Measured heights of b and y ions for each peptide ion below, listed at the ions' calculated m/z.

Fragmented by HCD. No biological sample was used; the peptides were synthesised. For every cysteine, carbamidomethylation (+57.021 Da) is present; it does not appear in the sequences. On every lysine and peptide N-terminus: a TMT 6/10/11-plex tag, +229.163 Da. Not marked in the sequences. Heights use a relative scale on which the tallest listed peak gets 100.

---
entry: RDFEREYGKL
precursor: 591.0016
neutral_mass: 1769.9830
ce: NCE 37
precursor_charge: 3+
mzs: [132.10, 251.15, 386.27, 389.21, 467.26, 489.36, 497.80, 501.30, 531.78, 546.38, 562.32, 613.31, 635.85, 648.37, 693.37, 709.44, 777.41, 820.45, 838.49]
intensities: [3, 11, 24, 5, 29, 8, 48, 43, 19, 38, 8, 6, 100, 5, 49, 32, 24, 8, 29]
label: ["y1", "b2^2+", "b1", "b4^2+", "b5^2+", "y2", "y6^2+", "b2", "b6^2+", "y3", "y7^2+", "b7^2+", "y8^2+", "b3", "y9^2+", "y4", "b4", "b9^2+", "y5"]

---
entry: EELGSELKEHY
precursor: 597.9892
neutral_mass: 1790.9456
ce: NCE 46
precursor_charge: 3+
mzs: [182.08, 319.14, 359.21, 448.18, 488.26, 601.34, 658.36, 672.89, 737.41, 745.39, 805.44, 874.44, 987.52, 1191.62]
intensities: [3, 22, 36, 2, 100, 35, 49, 19, 5, 34, 4, 39, 15, 2]
label: ["y1", "y2", "b1", "y3", "b2", "b3", "b4", "b8^2+", "b9^2+", "b5", "y4", "b6", "b7", "y8"]

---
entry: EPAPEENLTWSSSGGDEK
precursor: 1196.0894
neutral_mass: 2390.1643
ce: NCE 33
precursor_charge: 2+
mzs: [359.21, 376.28, 456.27, 505.32, 527.30, 620.35, 677.37, 734.39, 753.40, 821.42, 882.44, 908.45, 932.94, 995.48, 996.48, 1016.99, 1109.57, 1181.56, 1210.62, 1282.61, 1395.70, 1396.69, 1483.73, 1509.74, 1864.88]
intensities: [100, 34, 11, 66, 56, 8, 7, 14, 12, 16, 14, 21, 18, 45, 25, 28, 12, 31, 9, 21, 8, 6, 4, 4, 4]
label: ["b1", "y1", "b2", "y2", "b3", "y3", "y4", "y5", "b5", "y6", "b6", "y7", "y15^2+", "y8", "b7", "y17^2+", "b8", "y9", "b9", "y10", "y11", "b10", "b11", "y12", "y15"]

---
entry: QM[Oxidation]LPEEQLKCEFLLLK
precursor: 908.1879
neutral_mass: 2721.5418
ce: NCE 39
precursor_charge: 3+
mzs: [120.08, 358.23, 376.28, 489.36, 505.26, 602.44, 618.35, 715.53, 754.97, 786.45, 811.51, 844.44, 862.60, 875.54, 930.98, 940.06, 973.49, 991.64, 1004.52, 1053.11, 1061.06, 1101.54, 1109.65, 1117.60, 1151.67, 1214.63, 1508.93]
intensities: [3, 85, 100, 54, 27, 44, 22, 20, 21, 6, 9, 5, 16, 12, 5, 10, 8, 8, 5, 42, 5, 3, 7, 3, 28, 2, 2]
label: ["imm(F)", "b1", "y1", "y2", "b2", "y3", "b3", "y4", "y8^2+", "b9^2+", "y9^2+", "b5", "y5", "y10^2+", "b11^2+", "y11^2+", "b6", "y6", "b12^2+", "y13^2+", "b13^2+", "b7", "y14^2+", "b14^2+", "y7", "b8", "y8"]

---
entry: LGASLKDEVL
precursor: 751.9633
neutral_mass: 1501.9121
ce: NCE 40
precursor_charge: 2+
mzs: [132.10, 231.17, 343.25, 400.28, 471.31, 473.29, 514.85, 558.34, 572.36, 636.88, 671.43, 686.42, 832.50, 945.58, 1032.61, 1103.65, 1160.67]
intensities: [1, 17, 64, 39, 34, 6, 14, 42, 100, 64, 17, 18, 15, 6, 8, 4, 20]
label: ["y1", "y2", "b1", "b2", "b3", "y6^2+", "b6^2+", "b4", "b7^2+", "b8^2+", "b5", "b9^2+", "y5", "y6", "y7", "y8", "y9"]

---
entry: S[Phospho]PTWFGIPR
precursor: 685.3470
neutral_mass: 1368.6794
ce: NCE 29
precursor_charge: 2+
mzs: [175.12, 272.17, 385.26, 397.17, 442.28, 589.35, 775.42, 781.35, 928.42, 973.53, 985.44, 1098.52]
intensities: [8, 29, 2, 100, 9, 12, 6, 2, 3, 64, 3, 13]
label: ["y1", "y2", "y3", "b1", "y4", "y5", "y6", "b4", "b5", "y8", "b6", "b7"]

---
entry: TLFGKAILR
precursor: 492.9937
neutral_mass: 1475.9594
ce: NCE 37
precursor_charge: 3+
mzs: [175.12, 288.20, 331.22, 415.29, 443.81, 444.30, 472.32, 503.33, 517.34, 538.85, 573.88, 591.37, 595.39, 648.39, 651.93, 886.60, 1005.65, 1033.67]
intensities: [70, 5, 16, 4, 8, 20, 6, 48, 19, 100, 30, 6, 73, 5, 46, 6, 4, 13]
label: ["y1", "y2", "b1", "y5^2+", "y6^2+", "b2", "y4", "b5^2+", "y7^2+", "b6^2+", "y8^2+", "b3", "b7^2+", "b4", "b8^2+", "y6", "b5", "y7"]

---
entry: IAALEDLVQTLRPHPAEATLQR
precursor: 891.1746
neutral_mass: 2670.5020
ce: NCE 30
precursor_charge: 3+
mzs: [175.12, 343.25, 842.48, 915.52, 1119.59, 1165.13]
intensities: [50, 100, 100, 100, 50, 100]
label: ["y1", "b1", "b6", "y16^2+", "y10", "y21^2+"]

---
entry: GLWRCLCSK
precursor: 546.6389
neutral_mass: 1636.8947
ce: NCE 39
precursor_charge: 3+
mzs: [287.19, 312.17, 368.71, 371.73, 376.28, 400.28, 448.73, 451.75, 463.31, 508.29, 526.78, 586.36, 588.30, 619.82, 623.34, 631.82, 676.36, 736.42, 896.45]
intensities: [11, 5, 2, 39, 44, 54, 3, 14, 74, 4, 4, 30, 9, 8, 100, 5, 9, 28, 28]
label: ["b1", "y3^2+", "y4^2+", "b4^2+", "y1", "b2", "y5^2+", "b5^2+", "y2", "b6^2+", "y6^2+", "b3", "b7^2+", "y7^2+", "y3", "b8^2+", "y8^2+", "y4", "y5"]

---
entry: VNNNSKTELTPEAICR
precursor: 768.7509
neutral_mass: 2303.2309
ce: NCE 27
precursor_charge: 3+
mzs: [175.12, 329.24, 335.15, 373.19, 443.28, 448.23, 519.27, 557.32, 558.33, 608.86, 671.37, 673.38, 729.92, 745.37, 773.93, 780.44, 817.44, 846.41, 874.46, 893.49, 929.01, 931.49, 959.50, 985.55, 988.51, 1065.57, 1088.54, 1189.59]
intensities: [32, 30, 4, 3, 6, 1, 39, 4, 31, 20, 6, 59, 46, 38, 8, 100, 10, 14, 6, 41, 20, 6, 13, 17, 25, 13, 4, 6]
label: ["y1", "b1", "y2", "y6^2+", "b2", "y3", "y4", "b3", "b6^2+", "b7^2+", "b4", "b8^2+", "b9^2+", "y6", "y11^2+", "b10^2+", "y12^2+", "y7", "y13^2+", "b12^2+", "b13^2+", "y14^2+", "y8", "b14^2+", "y15^2+", "b15^2+", "y9", "y10"]

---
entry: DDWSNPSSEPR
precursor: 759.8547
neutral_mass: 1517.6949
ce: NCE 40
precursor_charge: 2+
mzs: [175.12, 272.17, 345.20, 401.21, 460.22, 488.25, 646.30, 672.33, 733.34, 786.37, 847.38, 873.41, 944.43, 1031.46, 1059.49, 1118.50, 1174.51, 1247.54, 1344.59]
intensities: [27, 100, 19, 1, 49, 2, 8, 8, 9, 2, 17, 3, 1, 2, 10, 1, 4, 2, 1]
label: ["y1", "y2", "b1", "y3", "b2", "y4", "b3", "y6", "b4", "y7", "b5", "y8", "b6", "b7", "y9", "b8", "y10", "b9", "b10"]

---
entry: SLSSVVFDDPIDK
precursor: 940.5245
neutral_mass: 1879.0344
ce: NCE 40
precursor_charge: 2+
mzs: [317.20, 376.28, 430.29, 491.30, 517.32, 604.35, 701.44, 703.42, 802.49, 816.47, 931.49, 949.56, 1064.58, 1078.56, 1177.63, 1179.61, 1276.70, 1504.77]
intensities: [54, 97, 31, 32, 39, 77, 100, 53, 27, 10, 4, 5, 10, 5, 2, 17, 1, 1]
label: ["b1", "y1", "b2", "y2", "b3", "b4", "y4", "b5", "b6", "y5", "y6", "b7", "b8", "y7", "y8", "b9", "y9", "b12"]

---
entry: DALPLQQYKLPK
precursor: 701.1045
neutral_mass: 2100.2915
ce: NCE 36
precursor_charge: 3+
mzs: [345.20, 376.28, 416.23, 472.34, 473.33, 529.32, 553.87, 586.41, 617.90, 626.37, 681.93, 738.47, 739.46, 758.45, 787.00, 814.99, 843.54, 867.51, 879.06, 943.67, 995.57, 1106.73]
intensities: [32, 29, 47, 11, 100, 95, 11, 23, 15, 5, 12, 7, 19, 32, 63, 32, 8, 17, 16, 9, 10, 8]
label: ["b1", "y1", "b2", "y4^2+", "y2", "b3", "y5^2+", "y3", "y6^2+", "b4", "y7^2+", "y8^2+", "b5", "b9^2+", "y9^2+", "b10^2+", "y10^2+", "b6", "y11^2+", "y4", "b7", "y5"]